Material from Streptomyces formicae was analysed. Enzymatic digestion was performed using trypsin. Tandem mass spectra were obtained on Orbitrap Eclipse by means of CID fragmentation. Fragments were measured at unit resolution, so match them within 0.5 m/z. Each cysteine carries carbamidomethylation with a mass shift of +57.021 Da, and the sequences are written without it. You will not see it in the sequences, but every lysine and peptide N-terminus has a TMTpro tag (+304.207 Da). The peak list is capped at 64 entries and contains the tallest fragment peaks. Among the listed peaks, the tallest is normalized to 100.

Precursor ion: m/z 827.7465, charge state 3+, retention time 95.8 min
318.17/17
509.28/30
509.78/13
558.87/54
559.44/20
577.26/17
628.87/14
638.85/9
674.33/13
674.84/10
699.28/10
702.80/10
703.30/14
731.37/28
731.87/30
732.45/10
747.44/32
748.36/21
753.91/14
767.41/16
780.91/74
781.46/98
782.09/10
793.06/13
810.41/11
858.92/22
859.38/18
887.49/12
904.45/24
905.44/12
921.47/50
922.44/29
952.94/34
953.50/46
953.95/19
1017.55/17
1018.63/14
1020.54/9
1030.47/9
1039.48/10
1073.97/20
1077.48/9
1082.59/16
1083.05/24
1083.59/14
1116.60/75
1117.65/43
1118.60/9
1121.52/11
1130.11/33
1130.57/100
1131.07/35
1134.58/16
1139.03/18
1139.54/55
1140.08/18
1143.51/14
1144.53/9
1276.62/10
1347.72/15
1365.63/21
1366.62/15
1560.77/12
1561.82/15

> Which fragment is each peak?
y2 +LW	318.17
y5 +DGS	577.26
y7 +GI	747.44
y9 +SS	921.47
y10 +V	1020.54
y11 +G	1077.48
y12 +G	1134.58
y14 +CA	1365.63
b6	904.45
b7 +L	1017.55
b7^2	509.28
b8 +V	1116.60
b9 +C	1276.62
b10 +A	1347.72
b11^2 +G	702.80
b12^2 +G	731.87
b13 +V	1560.77
b13^2	780.91
b17^2	952.94
b20^2 +DGS	1082.59
b21^2 +L	1139.54
b15-H2O^2	858.92
b21-H2O^2	1130.11
b8^2 or y12-H2O^2	558.87
b6-NH3 or b16-H2O^2	887.49
b6 M+1	905.44
y9 M+1	922.44
b7 M+1	1018.63
b8 M+1	1117.65
y14 M+1	1366.62

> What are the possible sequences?
VVDDGNLVCAGGVSSGIDGSLW
Estimated probability: 99%
Competing matches: none close

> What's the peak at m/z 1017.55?
Identity of m/z 1017.55: b7 - the first 7 residues (VVDDGNL), charge 1+.

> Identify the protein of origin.
ThiJ/PfpI family protein (KY5_7926c, A0A291QN69), residues 182 to 203.

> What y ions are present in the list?
y2, y5, y7, y9, y10, y11, y12 and y14.